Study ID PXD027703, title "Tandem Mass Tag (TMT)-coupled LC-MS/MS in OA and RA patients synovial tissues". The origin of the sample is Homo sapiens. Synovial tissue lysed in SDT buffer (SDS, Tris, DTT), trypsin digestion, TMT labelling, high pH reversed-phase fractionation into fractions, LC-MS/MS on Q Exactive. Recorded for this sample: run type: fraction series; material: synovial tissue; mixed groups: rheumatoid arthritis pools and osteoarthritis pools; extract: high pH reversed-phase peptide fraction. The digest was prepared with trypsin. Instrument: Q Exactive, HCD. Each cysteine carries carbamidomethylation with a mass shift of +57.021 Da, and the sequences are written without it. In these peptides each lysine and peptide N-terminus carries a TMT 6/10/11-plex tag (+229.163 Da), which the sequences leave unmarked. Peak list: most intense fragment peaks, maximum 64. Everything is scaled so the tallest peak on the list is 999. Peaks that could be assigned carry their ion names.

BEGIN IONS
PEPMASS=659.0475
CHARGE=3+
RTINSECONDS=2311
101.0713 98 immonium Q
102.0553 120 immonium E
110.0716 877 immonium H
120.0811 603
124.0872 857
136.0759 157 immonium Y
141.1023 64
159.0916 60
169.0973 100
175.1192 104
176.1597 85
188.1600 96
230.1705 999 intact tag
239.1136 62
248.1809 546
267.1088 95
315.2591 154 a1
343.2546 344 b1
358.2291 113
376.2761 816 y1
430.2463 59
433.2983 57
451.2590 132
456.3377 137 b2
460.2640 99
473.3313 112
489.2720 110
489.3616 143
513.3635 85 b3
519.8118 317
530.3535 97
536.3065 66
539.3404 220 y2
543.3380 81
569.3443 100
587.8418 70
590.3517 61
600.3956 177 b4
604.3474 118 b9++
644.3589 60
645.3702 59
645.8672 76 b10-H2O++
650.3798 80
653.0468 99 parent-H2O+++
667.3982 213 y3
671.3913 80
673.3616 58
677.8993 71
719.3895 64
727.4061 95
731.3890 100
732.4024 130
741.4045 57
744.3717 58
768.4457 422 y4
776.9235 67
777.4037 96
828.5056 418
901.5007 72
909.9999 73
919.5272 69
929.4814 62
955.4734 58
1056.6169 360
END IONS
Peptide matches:
* LLGSIEIDHTQYK [99%]
PTMs: only the fixed ones
Elemental formula: C84[13C]8H149N19[15N]2O26
Theoretical neutral mass: 1974.1192 Da
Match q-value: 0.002
Organism: Homo sapiens
Neutral mass: 1974.121 Da
Residues whose order the peaks leave open: I5-H9